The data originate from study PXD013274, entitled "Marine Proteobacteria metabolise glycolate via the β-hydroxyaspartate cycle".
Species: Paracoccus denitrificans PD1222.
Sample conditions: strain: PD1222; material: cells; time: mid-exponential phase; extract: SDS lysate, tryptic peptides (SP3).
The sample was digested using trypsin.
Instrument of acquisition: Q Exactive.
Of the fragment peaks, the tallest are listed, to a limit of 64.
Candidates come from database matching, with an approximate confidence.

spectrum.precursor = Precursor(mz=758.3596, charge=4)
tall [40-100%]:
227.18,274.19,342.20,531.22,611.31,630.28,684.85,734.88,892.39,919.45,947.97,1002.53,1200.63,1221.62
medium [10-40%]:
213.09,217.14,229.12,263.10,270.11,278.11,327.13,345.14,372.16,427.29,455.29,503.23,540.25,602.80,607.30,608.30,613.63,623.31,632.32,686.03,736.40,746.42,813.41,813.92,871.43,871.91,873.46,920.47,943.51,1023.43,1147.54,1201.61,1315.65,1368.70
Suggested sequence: TGGEWVFDMIGPDGTVFPNHHLYGEVR, probability 0.99
Theoretical neutral mass: 3029.4130 Da
Explained intensity: 56%
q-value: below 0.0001
Taxon: Paracoccus denitrificans
Measured neutral mass: 3029.409 Da
Residues whose order the peaks leave open: T1-E4, F7-D8, P12-D13, G14-V16, P18-H20, Y23-E25, V26-R27
Annotated peaks: {"y(2)": 274.19, "y(5)": 623.31, "y(6)": 736.40, "y(7)": 873.46, "y(10)": 1221.62, "y(10)^2": 611.31, "y(11)": 1368.70, "y(11)^2": 684.85, "y(14)^2": 813.41, "y(16)^2": 919.45, "y(17)^2": 947.97, "y(17)^3": 632.32, "b(4)": 345.14, "b(5)": 531.22, "b(6)": 630.28, "b(8)": 892.39, "b(9)": 1023.43, "y(10)-NH3^2": 602.80, "b(4)-H2O": 327.13, "a(5)": 503.23, "internal-PD": 213.09, "internal-EV": 229.12, "internal-FD": 263.10, "internal-GPD": 270.11}